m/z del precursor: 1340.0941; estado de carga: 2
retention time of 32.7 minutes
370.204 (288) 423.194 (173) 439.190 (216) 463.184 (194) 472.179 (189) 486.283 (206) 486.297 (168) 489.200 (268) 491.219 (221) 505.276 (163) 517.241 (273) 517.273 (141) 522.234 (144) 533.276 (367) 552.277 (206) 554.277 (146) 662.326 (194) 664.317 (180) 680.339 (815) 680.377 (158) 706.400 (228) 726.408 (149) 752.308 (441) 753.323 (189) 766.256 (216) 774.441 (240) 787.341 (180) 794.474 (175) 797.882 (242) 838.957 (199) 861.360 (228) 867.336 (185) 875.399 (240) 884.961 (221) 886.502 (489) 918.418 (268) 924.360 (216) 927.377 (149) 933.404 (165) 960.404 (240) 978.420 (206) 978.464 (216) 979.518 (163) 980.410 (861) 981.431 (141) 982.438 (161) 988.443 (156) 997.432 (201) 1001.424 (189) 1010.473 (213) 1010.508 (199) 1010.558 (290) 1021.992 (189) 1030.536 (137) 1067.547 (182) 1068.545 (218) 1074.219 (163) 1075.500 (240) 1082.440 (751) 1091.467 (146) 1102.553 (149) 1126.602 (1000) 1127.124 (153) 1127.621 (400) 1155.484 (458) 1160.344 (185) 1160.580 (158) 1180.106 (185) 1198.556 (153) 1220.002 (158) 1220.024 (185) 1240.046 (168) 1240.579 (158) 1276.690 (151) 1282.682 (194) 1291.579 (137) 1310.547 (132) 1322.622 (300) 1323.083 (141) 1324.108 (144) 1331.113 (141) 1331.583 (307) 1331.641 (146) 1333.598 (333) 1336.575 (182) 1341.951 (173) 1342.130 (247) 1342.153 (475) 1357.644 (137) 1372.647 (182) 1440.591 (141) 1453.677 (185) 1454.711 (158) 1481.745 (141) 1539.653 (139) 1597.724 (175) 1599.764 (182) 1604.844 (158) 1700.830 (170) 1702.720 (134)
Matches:
1) IQQYFPSNYVEDISAGDAEEM[Oxidation]EK [99%]
Modified residues: oxidation on M21
Chemical formula: C116H171N27O44S
Monoisotopic mass: 2678.1694 Da
Precursor error: +1.6 ppm
Matched intensity: 23%
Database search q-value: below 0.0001
Protein: 1-phosphatidylinositol 4,5-bisphosphate phosphodiesterase gamma-2 (Plcg2, Q8CIH5)
Order not fixed by the main ion series: I1-Q3, P6-N8, Y9-V10, D12-I13, S14-A15, A18-E20, M21-K23
Matched peaks: 370.20 -> b3, 423.19 -> y3, 505.28 -> a4, 533.28 -> b4, 662.33 -> b5-H2O, 680.34 -> b5, 752.31 -> y6, 867.34 -> y7, 924.36 -> y8, 978.46 -> b8, 1082.44 -> y10, 1155.48 -> y20(2+), 1240.58 -> b10, 1310.55 -> y12, 1331.11 -> precursor-H2O(2+), 1331.58 -> precursor-NH3(2+), 1597.72 -> b13

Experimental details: Species: Mus musculus. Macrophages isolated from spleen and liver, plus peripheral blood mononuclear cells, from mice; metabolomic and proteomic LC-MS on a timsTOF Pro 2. Conditions of this sample: material: spleen macrophages; health: beta-thalassemia; genotype: Hbbth3/+ (heterozygous beta1/beta2 globin deletion). Digestion of the proteins employed trypsin. MS used: timsTOF Pro 2.